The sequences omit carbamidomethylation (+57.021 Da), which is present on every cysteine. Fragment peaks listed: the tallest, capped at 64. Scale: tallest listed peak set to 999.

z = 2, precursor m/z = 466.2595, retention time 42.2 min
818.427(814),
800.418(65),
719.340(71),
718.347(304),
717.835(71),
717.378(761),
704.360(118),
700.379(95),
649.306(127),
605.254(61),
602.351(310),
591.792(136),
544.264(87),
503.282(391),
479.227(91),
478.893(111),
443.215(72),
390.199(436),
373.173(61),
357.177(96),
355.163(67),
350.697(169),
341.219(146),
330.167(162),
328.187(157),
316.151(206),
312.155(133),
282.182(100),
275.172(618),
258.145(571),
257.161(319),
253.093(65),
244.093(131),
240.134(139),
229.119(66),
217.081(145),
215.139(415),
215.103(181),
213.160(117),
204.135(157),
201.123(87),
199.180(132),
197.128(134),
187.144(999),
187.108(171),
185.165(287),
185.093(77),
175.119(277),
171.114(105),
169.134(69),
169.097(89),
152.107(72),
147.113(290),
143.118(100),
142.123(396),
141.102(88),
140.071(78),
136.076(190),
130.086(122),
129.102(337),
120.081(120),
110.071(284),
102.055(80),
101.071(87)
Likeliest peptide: ITDVLDQK (prob. 0.99)
Modified residues: none
Formula: C40H70N10O15
Calculated monoisotopic mass: 930.5022 Da
Cleavages seen: 7 of 7
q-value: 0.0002
Marked peaks: 101.071 -> immonium Q, 129.102 -> y1-H2O, 130.086 -> y1-NH3, 147.113 -> y1, 185.165 -> int VL-CO, 187.108 -> int DV-CO, 187.144 -> a2, 197.128 -> b2-H2O, 201.123 -> int LD-CO, 213.160 -> int VL, 215.103 -> int DV, 215.139 -> b2, 217.081 -> int TD, 229.119 -> int LD, 244.093 -> int DQ, 257.161 -> y2-H2O, 258.145 -> y2-NH3, 275.172 -> y2, 312.155 -> b3-H2O, 316.151 -> int TDV, 328.187 -> int DVL, 330.167 -> b3, 357.177 -> int LDQ, 373.173 -> y3-NH3, 390.199 -> y3, 443.215 -> int DVLD, 503.282 -> y4, 602.351 -> y5, 717.378 -> y6, 800.418 -> y7-H2O, 818.427 -> y7

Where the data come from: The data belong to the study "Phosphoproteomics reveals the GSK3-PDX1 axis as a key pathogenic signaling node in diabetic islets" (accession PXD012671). The study covers Homo sapiens and Mus musculus. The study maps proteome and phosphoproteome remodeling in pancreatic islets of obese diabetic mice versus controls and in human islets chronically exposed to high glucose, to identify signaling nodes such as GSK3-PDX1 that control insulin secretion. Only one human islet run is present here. Recorded for this sample: material: pancreatic islets. The digest was prepared with trypsin. Fragment spectra were generated by HCD and measured on Q Exactive.